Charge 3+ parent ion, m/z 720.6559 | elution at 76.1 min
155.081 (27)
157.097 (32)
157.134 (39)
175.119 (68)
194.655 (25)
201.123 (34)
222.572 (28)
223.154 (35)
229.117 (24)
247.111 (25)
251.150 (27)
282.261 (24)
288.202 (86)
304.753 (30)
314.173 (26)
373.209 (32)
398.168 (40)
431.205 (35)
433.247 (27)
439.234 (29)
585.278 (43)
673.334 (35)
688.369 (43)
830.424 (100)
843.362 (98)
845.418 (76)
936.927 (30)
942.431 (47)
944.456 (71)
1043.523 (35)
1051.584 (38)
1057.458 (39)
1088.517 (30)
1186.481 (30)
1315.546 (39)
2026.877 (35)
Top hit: HIGNYEEVDEETALEM[+15.9949]HK
Estimated confidence: 99%
Other candidates: none close
PTMs: oxidation on M16; Chemical formula: C91H138N24O35S; Calculated monoisotopic mass: 2158.9477 Da; Precursor error: -0.9 ppm; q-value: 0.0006; Organism: Aquifex aeolicus; Observed mass: 2158.946 Da
Fragment annotation: 843.362: b(7), 845.418: y(7), 942.431: b(8), 585.278: b(5), 1315.546: b(11), 1057.458: b(9), 431.205: y(3), 673.334: y(5), 223.154: a(2), 251.150: b(2), 314.173: int ALE

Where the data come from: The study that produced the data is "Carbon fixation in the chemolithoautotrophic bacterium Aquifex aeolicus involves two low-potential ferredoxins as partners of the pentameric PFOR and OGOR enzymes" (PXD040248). Source organism: Aquifex aeolicus. The sample: strain: VF5; material: cells; medium: SME mineral medium with thiosulfate under H2/CO2; time: late exponential phase; extract: total protein extract (5% SDS), S-Trap digestion. Digestion protease: trypsin. Recorded with HCD fragmentation (instrument: Q Exactive).